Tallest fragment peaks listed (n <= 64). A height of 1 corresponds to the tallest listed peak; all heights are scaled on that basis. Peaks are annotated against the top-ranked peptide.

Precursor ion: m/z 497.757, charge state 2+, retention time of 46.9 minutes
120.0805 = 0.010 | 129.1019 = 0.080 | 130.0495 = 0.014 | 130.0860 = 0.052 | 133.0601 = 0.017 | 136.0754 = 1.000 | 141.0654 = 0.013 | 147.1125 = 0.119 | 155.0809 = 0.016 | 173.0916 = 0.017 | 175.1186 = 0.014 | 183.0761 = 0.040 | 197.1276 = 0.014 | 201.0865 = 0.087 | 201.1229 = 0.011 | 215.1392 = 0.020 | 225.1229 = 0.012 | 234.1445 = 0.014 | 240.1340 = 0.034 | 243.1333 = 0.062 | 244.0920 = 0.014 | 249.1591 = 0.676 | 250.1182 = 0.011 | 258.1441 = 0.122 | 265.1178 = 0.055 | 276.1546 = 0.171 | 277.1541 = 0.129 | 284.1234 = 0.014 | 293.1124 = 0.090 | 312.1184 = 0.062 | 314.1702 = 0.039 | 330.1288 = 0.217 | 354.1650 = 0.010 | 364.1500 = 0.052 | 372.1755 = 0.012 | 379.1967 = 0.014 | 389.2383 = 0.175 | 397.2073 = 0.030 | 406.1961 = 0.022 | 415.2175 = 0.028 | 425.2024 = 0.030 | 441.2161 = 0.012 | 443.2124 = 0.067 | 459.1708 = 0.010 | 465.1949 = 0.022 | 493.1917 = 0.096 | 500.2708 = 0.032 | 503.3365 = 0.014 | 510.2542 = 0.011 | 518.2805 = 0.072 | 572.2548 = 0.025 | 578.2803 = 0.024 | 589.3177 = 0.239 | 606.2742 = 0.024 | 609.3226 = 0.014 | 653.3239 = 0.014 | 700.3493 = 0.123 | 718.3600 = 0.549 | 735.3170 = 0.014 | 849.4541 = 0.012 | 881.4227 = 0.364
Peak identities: y1+ at 147.1125, y2+ at 276.1546, y3+ at 389.2383, y4+ at 518.2805, y5+ at 589.3177, y6+ at 718.3600, y7+ at 881.4227, y7++ at 441.2161, b2+ at 277.1541, b3+ at 406.1961, b5+ at 606.2742, y1-H2O+ at 129.1019, y1-NH3+ at 130.0860, y2-H2O+ at 258.1441, y4-H2O+ at 500.2708, y6-H2O+ at 700.3493, a2+ at 249.1591, a5+ at 578.2803, int EA-CO at 173.0916, int EA-H2O at 183.0761, int EA at 201.0865, int EI-CO at 215.1392, int EI-H2O at 225.1229, int EI at 243.1333, int YE-CO at 265.1178, int YE at 293.1124, int EAE-H2O at 312.1184, int AEI at 314.1702, int EAE at 330.1288, int EIE-H2O at 354.1650, int YEA at 364.1500, int EIE at 372.1755, int EAEI at 443.2124, int YEAE at 493.1917, immonium Y at 136.0754
Leading candidate: LYEAEIEK (secure)
Molecular formula: C45H71N9O16 | Calculated mass: 993.5019 Da | Explained intensity: 92% | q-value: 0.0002 | Source protein: Eukaryotic translation initiation factor 3 subunit C (AXG93_1247s1120, A0A176WN22) | Protein's organism: Marchantia polymorpha | Neutral mass: 993.499 Da | Residues the ladder does not order: none

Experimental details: The sample was taken from Marchantia polymorpha. Proteins were proteolysed with trypsin. Mass spectrometer Orbitrap Exploris 480, fragmentation HCD.